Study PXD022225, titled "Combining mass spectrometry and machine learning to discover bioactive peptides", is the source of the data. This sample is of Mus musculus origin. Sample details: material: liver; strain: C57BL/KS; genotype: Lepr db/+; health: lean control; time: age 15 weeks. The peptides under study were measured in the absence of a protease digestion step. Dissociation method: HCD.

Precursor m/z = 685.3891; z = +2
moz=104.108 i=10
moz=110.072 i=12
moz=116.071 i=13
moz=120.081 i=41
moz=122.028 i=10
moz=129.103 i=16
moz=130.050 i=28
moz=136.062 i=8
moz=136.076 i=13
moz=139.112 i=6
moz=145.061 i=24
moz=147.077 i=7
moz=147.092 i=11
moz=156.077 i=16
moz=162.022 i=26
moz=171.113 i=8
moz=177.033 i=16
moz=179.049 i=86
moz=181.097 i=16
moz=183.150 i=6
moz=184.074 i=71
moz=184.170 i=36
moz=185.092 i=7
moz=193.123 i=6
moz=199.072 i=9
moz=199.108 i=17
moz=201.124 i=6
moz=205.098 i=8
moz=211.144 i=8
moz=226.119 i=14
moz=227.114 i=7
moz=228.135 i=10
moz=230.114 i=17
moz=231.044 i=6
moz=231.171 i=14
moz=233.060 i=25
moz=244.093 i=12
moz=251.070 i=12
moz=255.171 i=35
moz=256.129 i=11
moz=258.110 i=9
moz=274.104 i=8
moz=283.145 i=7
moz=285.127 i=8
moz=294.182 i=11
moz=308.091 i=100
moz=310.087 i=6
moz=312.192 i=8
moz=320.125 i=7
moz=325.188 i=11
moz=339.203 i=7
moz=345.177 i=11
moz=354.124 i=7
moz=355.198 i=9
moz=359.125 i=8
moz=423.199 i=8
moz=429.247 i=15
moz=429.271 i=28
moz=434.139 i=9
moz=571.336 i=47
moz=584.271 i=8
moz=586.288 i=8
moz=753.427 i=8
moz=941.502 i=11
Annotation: 231.171 (y2 +LV); 429.271 (y4 +PT); 230.114 (b2 +TQ); 429.247 (b4 +KA); 753.427 (b7 +PQV); 941.502 (b9 +ST)
Possible peptides:
- TQKAPQVSTPTLV (0.90)
Modified residues: none; Theoretical neutral mass: 1368.7613 Da; Mass error: +1.7 ppm; Taxon: Mus musculus; Observed mass: 1368.764 Da